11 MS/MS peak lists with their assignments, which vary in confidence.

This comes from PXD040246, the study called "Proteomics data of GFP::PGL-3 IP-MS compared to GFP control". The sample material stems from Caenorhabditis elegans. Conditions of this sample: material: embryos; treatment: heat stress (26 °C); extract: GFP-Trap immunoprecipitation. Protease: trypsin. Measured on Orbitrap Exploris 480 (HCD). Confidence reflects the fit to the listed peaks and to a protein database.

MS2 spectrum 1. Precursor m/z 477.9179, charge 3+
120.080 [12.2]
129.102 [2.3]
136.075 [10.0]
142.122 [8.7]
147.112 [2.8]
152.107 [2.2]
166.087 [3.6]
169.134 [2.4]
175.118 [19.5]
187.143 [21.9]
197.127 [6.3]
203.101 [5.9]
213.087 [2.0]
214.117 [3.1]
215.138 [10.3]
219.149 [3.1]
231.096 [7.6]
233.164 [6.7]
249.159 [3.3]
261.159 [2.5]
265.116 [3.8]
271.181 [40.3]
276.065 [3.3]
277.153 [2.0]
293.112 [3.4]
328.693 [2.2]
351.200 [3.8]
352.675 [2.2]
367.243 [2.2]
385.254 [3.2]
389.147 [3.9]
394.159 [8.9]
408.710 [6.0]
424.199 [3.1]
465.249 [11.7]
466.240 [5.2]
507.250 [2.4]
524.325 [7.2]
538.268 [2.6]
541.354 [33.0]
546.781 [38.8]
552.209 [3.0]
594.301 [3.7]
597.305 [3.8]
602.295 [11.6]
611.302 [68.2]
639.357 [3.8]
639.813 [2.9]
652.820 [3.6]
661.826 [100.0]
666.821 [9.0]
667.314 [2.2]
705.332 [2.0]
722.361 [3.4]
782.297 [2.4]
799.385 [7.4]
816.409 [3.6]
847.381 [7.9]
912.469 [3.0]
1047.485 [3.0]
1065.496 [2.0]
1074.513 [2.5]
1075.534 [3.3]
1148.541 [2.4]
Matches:
#1 VM(ox)PPVGIQQGFSR (high)
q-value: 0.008
Protein's organism: Caenorhabditis elegans
Fragment matches: 175.118 -> y1, 466.240 -> y4, 594.301 -> y5, 722.361 -> y6, 597.305 -> b6, 705.332 -> y6-NH3, 352.675 -> y6-H2O++, 120.080 -> Imm-F

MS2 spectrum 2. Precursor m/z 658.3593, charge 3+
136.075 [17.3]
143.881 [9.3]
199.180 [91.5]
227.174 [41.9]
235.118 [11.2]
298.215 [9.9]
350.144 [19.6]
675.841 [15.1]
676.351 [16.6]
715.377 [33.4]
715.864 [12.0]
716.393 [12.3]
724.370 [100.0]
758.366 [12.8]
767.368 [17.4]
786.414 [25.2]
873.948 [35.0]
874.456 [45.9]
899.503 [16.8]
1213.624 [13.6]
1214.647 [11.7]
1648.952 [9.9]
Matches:
#1 LIALDPHDAQLANQNLAR (high)
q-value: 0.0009
Protein's organism: Caenorhabditis elegans
Fragment matches: 715.377 -> y6, 786.414 -> y7, 899.503 -> y8, 1213.624 -> y11, 675.841 -> y12++, 724.370 -> y13++, 873.948 -> y16++, 227.174 -> b2, 298.215 -> b3, 715.864 -> y13-NH3++, 199.180 -> a2, 235.118 -> PH internal, 350.144 -> DPH internal, 874.456 -> y16++ 13C

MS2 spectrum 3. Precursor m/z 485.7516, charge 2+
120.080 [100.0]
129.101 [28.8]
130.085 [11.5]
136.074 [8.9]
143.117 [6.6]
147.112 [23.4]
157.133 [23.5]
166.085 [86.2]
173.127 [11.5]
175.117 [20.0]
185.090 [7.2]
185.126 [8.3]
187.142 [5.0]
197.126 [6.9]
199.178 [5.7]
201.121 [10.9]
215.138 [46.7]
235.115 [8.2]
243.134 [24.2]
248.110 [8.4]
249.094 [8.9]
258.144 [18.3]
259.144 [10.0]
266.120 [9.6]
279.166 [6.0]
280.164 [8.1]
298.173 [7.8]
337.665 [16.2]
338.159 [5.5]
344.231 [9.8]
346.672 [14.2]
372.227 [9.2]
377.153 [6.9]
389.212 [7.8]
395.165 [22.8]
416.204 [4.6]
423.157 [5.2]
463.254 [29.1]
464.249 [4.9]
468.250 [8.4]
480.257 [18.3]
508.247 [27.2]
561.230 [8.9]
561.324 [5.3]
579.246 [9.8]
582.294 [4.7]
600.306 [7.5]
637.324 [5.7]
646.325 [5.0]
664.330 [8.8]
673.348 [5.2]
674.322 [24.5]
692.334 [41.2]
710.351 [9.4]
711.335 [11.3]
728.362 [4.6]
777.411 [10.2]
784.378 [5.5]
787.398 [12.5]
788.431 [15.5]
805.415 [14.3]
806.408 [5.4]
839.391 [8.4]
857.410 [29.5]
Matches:
#1 IEQHPSIF (very high)
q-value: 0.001
Protein's organism: Caenorhabditis elegans
Fragment matches: 166.085 -> y1, 279.166 -> y2, 463.254 -> y4, 600.306 -> y5, 728.362 -> y6, 857.410 -> y7, 243.134 -> b2, 508.247 -> b4, 692.334 -> b6, 346.672 -> b6++, 805.415 -> b7, 582.294 -> y5-H2O, 710.351 -> y6-H2O, 711.335 -> y6-NH3, 839.391 -> y7-H2O, 674.322 -> b6-H2O, 337.665 -> b6-H2O++, 338.159 -> b6-NH3++, 787.398 -> b7-H2O, 215.138 -> a2, 480.257 -> a4, 173.127 -> SI-CO internal, 185.090 -> PS internal, 201.121 -> SI internal, 235.115 -> HP internal, 280.164 -> PSI-H2O internal, 298.173 -> PSI internal, 377.153 -> EQH-H2O internal, 395.165 -> EQH internal, 120.080 -> Imm-F

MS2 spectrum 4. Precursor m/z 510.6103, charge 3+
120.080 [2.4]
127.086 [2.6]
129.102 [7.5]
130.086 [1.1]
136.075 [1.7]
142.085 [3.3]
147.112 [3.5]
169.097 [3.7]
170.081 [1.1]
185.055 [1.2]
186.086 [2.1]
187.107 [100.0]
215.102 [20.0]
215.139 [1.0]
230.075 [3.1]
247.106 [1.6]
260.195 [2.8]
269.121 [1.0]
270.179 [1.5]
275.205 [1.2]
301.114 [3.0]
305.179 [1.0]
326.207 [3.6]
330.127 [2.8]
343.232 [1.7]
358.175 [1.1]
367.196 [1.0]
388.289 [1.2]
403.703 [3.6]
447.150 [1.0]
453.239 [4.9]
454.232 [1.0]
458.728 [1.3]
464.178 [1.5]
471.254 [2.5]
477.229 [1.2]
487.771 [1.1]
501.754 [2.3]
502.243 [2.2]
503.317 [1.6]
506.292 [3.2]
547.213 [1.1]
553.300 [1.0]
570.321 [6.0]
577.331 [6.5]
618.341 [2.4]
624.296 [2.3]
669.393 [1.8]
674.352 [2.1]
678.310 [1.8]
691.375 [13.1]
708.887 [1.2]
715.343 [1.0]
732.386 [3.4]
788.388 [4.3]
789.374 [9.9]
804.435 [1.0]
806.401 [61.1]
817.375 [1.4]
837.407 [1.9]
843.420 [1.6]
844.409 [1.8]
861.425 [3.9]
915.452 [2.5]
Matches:
#1 NDKLVVENDDLKK (high)
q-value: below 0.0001
Protein's organism: Caenorhabditis elegans
Fragment matches: 147.112 -> y1, 275.205 -> y2, 388.289 -> y3, 503.317 -> y4, 618.341 -> y5, 732.386 -> y6, 861.425 -> y7, 230.075 -> b2, 358.175 -> b3, 471.254 -> b4, 570.321 -> b5, 669.393 -> b6, 129.102 -> y1-H2O, 130.086 -> y1-NH3, 843.420 -> y7-H2O, 844.409 -> y7-NH3, 453.239 -> b4-H2O, 454.232 -> b4-NH3, 553.300 -> b5-NH3

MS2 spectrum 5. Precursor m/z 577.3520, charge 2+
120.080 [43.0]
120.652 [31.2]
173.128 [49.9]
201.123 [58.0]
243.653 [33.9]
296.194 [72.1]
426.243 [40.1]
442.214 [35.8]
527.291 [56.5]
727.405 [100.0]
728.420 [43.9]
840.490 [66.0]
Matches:
#1 LSILSLTGPPR (very high)
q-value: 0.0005
Protein's organism: Caenorhabditis elegans
Fragment matches: 426.243 -> y4, 527.291 -> y5, 727.405 -> y7, 840.490 -> y8, 201.123 -> b2, 296.194 -> b3-H2O, 173.128 -> a2

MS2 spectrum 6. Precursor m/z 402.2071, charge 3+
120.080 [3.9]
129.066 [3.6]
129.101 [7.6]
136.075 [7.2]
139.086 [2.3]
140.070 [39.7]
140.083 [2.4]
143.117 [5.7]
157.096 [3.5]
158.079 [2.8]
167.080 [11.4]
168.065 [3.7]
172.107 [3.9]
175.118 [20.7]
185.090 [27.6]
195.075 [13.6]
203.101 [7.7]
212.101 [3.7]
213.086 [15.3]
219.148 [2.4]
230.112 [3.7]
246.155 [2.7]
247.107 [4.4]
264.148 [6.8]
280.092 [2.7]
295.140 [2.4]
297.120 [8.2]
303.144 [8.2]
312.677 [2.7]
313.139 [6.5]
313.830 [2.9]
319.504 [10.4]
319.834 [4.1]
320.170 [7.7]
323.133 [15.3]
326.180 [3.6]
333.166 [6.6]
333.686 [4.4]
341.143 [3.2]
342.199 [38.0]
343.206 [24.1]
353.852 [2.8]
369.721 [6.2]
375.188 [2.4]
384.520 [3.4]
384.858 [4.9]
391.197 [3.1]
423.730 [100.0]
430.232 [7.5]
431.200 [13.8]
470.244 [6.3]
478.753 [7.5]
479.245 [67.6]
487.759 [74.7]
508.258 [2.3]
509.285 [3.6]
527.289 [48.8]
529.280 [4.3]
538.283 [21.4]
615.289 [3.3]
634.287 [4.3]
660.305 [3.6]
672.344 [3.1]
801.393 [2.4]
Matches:
#1 ETQYRPSPAR (very high)
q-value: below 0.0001
Fragment matches: 175.118 -> y1, 246.155 -> y2, 343.206 -> y3, 172.107 -> y3++, 527.289 -> y5, 264.148 -> y5++, 342.199 -> y6++, 423.730 -> y7++, 487.759 -> y8++, 538.283 -> y9++, 326.180 -> y3-NH3, 333.686 -> y6-NH3++, 478.753 -> y8-H2O++, 479.245 -> y8-NH3++, 529.280 -> y9-H2O++, 213.086 -> b2-H2O, 341.143 -> b3-H2O, 660.305 -> b5-H2O, 203.101 -> a2, 157.096 -> PS-CO internal, 167.080 -> PS-H2O internal, 185.090 -> PS internal, 212.101 -> TQ-H2O internal, 230.112 -> TQ internal, 320.170 -> YR internal, 136.075 -> Imm-Y

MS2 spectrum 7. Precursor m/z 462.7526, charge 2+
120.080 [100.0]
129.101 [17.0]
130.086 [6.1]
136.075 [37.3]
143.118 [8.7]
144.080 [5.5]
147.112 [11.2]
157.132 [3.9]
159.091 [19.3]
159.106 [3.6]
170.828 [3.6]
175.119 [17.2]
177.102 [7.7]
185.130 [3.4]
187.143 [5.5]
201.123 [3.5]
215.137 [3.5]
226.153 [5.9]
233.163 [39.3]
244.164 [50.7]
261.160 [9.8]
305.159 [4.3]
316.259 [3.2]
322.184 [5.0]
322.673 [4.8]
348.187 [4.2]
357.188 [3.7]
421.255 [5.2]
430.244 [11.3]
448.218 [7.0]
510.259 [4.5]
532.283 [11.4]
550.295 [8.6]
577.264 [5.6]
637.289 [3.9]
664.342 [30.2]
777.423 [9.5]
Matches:
#1 FLAYWPK (high)
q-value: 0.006
Protein's organism: Caenorhabditis elegans
Fragment matches: 147.112 -> y1, 244.164 -> y2, 430.244 -> y3, 664.342 -> y5, 777.423 -> y6, 261.160 -> b2, 129.101 -> y1-H2O, 130.086 -> y1-NH3, 226.153 -> y2-H2O, 233.163 -> a2, 348.187 -> LAY internal, 120.080 -> Imm-F, 136.075 -> Imm-Y, 159.091 -> Imm-W

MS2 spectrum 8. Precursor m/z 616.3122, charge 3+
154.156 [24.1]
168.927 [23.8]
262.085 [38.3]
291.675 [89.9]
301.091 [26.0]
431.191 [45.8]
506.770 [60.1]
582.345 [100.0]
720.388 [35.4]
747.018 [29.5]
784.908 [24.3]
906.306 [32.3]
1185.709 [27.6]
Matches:
#1 C(cam)TFEALIPAFDPRPGR (low)
Fragment matches: 582.345 -> y5, 291.675 -> y5++, 506.770 -> y9++, 262.085 -> b2, 784.908 -> y14-NH3++, 431.191 -> PAFD internal

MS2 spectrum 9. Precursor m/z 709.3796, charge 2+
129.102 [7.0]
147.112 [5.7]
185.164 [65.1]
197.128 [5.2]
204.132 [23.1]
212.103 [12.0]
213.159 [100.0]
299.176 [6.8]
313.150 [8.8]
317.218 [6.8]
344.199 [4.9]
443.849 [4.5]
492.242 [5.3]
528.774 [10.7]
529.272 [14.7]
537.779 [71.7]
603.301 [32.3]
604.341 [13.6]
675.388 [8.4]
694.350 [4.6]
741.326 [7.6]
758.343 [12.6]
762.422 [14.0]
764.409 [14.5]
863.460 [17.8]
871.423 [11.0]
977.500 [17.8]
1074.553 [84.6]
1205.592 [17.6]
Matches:
#1 IVMPNTSAGMVIGK (very high)
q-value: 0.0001
Protein's organism: Caenorhabditis elegans
Fragment matches: 147.112 -> y1, 204.132 -> y2, 317.218 -> y3, 604.341 -> y6, 675.388 -> y7, 863.460 -> y9, 977.500 -> y10, 1074.553 -> y11, 537.779 -> y11++, 1205.592 -> y12, 603.301 -> y12++, 213.159 -> b2, 344.199 -> b3, 871.423 -> b9, 129.102 -> y1-H2O, 528.774 -> y11-H2O++, 529.272 -> y11-NH3++, 185.164 -> a2, 212.103 -> PN internal, 313.150 -> PNT internal

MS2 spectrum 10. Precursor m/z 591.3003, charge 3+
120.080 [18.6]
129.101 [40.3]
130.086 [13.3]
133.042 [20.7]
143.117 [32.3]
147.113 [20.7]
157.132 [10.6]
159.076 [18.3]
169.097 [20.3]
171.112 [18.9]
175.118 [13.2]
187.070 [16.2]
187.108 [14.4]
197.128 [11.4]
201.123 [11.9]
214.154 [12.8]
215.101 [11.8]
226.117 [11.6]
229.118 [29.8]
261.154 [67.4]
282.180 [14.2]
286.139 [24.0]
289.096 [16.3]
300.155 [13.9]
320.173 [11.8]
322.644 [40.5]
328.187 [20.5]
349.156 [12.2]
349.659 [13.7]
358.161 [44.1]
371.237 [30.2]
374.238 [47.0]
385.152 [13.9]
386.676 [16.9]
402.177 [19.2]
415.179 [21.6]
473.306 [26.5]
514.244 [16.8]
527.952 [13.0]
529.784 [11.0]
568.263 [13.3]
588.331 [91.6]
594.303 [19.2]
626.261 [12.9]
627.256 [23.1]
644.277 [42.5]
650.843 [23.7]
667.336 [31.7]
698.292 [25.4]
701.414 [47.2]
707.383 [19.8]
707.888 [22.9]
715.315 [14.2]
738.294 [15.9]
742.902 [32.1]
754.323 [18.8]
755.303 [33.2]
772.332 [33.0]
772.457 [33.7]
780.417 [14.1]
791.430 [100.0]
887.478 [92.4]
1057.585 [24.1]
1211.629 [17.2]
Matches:
#1 QLC(cam)QNAGLDALDVLNK (high)
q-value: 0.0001
Protein's organism: Caenorhabditis elegans
Fragment matches: 147.113 -> y1, 261.154 -> y2, 374.238 -> y3, 473.306 -> y4, 588.331 -> y5, 701.414 -> y6, 772.457 -> y7, 887.478 -> y8, 1057.585 -> y10, 402.177 -> b3, 644.277 -> b5, 715.315 -> b6, 772.332 -> b7, 129.101 -> y1-H2O, 130.086 -> y1-NH3, 385.152 -> b3-NH3, 627.256 -> b5-NH3, 698.292 -> b6-NH3, 754.323 -> b7-H2O, 755.303 -> b7-NH3, 214.154 -> a2, 143.117 -> GL-CO internal, 159.076 -> DA-CO internal, 171.112 -> GL internal, 187.070 -> DA internal, 187.108 -> DV-CO internal, 201.123 -> LD-CO internal, 215.101 -> DV internal, 229.118 -> LD internal, 286.139 -> GLD internal, 289.096 -> C(cam)Q internal, 300.155 -> LDA internal, 328.187 -> LDV internal, 415.179 -> DALD internal, 133.042 -> Imm-C(cam)

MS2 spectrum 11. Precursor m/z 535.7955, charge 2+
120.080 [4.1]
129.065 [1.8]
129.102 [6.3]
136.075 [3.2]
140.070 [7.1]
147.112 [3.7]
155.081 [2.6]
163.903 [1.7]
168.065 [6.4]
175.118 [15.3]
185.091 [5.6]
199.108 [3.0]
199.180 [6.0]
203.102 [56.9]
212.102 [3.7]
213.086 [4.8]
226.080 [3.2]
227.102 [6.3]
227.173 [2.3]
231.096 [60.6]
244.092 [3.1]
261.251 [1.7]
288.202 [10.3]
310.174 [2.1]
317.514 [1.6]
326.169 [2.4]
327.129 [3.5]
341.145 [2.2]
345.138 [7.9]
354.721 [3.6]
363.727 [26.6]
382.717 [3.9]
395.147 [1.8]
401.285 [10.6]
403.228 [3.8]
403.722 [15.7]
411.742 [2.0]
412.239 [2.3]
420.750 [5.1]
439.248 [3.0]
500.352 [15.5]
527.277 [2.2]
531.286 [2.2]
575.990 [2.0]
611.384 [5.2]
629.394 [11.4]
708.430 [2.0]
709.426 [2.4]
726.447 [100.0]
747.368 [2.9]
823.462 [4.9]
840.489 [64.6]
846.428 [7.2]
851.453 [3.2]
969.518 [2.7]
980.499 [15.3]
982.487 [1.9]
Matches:
#1 TENPEVIIR (very high)
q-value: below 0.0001
Protein's organism: Caenorhabditis elegans
Fragment matches: 175.118 -> y1, 288.202 -> y2, 401.285 -> y3, 500.352 -> y4, 629.394 -> y5, 726.447 -> y6, 363.727 -> y6++, 840.489 -> y7, 420.750 -> y7++, 231.096 -> b2, 345.138 -> b3, 611.384 -> y5-H2O, 708.430 -> y6-H2O, 709.426 -> y6-NH3, 354.721 -> y6-H2O++, 823.462 -> y7-NH3, 411.742 -> y7-H2O++, 412.239 -> y7-NH3++, 213.086 -> b2-H2O, 327.129 -> b3-H2O, 203.102 -> a2, 527.277 -> precursor-NH3++, 199.108 -> PE-CO internal, 199.180 -> II-CO internal, 212.102 -> NP internal, 226.080 -> EN-H2O internal, 227.102 -> PE internal, 227.173 -> II internal, 244.092 -> EN internal, 326.169 -> PEV internal, 341.145 -> ENP internal